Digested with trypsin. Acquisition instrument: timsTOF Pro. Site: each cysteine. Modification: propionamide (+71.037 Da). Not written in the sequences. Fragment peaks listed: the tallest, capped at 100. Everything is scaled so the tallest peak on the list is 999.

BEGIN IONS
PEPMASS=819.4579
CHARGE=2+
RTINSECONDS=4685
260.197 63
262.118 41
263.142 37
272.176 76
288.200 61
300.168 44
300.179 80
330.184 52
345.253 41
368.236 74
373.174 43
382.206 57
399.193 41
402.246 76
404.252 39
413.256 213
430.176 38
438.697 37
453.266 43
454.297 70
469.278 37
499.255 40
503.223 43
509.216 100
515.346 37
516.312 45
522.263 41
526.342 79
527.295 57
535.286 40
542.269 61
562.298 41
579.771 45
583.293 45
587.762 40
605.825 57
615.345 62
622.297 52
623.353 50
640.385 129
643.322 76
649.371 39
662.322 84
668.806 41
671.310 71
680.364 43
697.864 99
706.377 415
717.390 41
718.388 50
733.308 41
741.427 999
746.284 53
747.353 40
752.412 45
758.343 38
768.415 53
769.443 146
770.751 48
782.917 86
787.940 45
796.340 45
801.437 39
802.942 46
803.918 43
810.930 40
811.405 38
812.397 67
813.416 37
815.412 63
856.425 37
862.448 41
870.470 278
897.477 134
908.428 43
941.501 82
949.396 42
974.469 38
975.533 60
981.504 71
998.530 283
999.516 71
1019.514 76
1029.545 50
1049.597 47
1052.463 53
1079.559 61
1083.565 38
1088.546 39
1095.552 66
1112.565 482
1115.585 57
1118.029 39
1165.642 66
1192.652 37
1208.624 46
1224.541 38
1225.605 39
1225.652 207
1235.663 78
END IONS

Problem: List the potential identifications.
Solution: ILWLNQEPEIQVR (prob. 0.99)

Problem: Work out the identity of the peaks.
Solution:
402.246 → y3
741.427 → y6
870.470 → y7
998.530 → y8
1112.565 → y9
1225.652 → y10
706.377 → y11^2+
413.256 → b3
526.342 → b4
640.385 → b5
897.477 → b7
981.504 → y8-NH3
1095.552 → y9-NH3
1208.624 → y10-NH3
697.864 → y11-NH3^2+
623.353 → b5-NH3
810.930 → precursor-NH3^2+
527.295 → int(LWLN)

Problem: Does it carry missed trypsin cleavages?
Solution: It has none.